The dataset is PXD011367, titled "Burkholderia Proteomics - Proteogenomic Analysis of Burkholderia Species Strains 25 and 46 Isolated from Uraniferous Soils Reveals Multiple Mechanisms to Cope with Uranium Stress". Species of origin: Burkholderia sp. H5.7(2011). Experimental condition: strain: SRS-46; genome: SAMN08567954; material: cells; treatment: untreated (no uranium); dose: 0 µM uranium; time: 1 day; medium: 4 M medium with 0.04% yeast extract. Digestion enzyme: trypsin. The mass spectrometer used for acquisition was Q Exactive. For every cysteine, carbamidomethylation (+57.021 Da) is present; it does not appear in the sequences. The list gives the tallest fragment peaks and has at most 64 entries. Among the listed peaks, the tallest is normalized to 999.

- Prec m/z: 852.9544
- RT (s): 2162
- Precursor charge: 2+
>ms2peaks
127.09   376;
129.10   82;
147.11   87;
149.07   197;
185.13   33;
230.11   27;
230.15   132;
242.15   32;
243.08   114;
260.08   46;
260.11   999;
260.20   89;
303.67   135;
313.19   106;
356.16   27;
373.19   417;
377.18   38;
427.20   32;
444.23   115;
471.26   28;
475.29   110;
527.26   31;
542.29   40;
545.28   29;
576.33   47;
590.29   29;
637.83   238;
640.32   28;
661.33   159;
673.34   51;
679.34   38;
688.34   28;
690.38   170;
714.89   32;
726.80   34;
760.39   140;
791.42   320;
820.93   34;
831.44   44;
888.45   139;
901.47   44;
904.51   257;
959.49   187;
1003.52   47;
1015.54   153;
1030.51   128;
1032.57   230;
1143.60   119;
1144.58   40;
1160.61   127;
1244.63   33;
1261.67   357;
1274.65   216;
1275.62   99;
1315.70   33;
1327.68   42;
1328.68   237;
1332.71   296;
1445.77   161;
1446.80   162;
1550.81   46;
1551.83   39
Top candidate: MQLATQQLTNTSQLK
Confidence in the match: almost certain, 99%
Modified residues: none
Chemical formula: C71H125N21O25S
Error: +3.9 ppm
Matched intensity: 58%
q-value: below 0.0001
Source protein: Large ribosomal subunit protein uL29 (rpmC, A0A081V0X8)
Explained peaks: 147.11 (y1), 260.20 (y2), 475.29 (y4), 576.33 (y5), 690.38 (y6), 791.42 (y7), 904.51 (y8), 1032.57 (y9), 1261.67 (y11), 1332.71 (y12), 1445.77 (y13), 260.11 (b2), 373.19 (b3), 444.23 (b4), 545.28 (b5), 673.34 (b6), 1015.54 (b9), 129.10 (y1-H2O), 1143.60 (y10-NH3), 1244.63 (y11-NH3), 1315.70 (y12-NH3), 714.89 (y13-NH3^2+), 243.08 (b2-NH3), 356.16 (b3-NH3), 427.20 (b4-NH3), 527.26 (b5-H2O), 185.13 (int(LA)), 230.11 (int(TQ)), 242.15 (int(QL)), 313.19 (int(QLA)), 471.26 (int(TQQL))